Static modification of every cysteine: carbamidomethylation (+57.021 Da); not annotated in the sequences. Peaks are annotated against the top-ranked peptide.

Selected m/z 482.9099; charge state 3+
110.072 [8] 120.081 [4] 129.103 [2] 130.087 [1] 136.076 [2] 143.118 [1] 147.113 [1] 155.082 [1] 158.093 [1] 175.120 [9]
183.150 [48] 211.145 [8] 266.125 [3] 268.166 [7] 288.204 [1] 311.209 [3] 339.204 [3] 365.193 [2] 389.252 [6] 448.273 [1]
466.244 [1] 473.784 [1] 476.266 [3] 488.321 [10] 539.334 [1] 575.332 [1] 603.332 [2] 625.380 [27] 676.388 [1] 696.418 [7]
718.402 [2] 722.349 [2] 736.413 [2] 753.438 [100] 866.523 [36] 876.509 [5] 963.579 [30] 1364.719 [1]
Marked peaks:
175.12: y1
603.33: y5
158.09: y1-NH3
676.39: y6-CH4SO
110.07: immonium H
120.08: immonium F
Putative peptide: QAGFTTTHALPM[+15.9949]R (60%); else another sequence or form (40%)

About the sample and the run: Sample organism: Streptomyces rimosus subsp. rimosus. The protease used was trypsin. The mass spectrometer used for acquisition was Q Exactive HF. Fragment peaks have been charge-reduced to 1+ wherever their charge could be determined.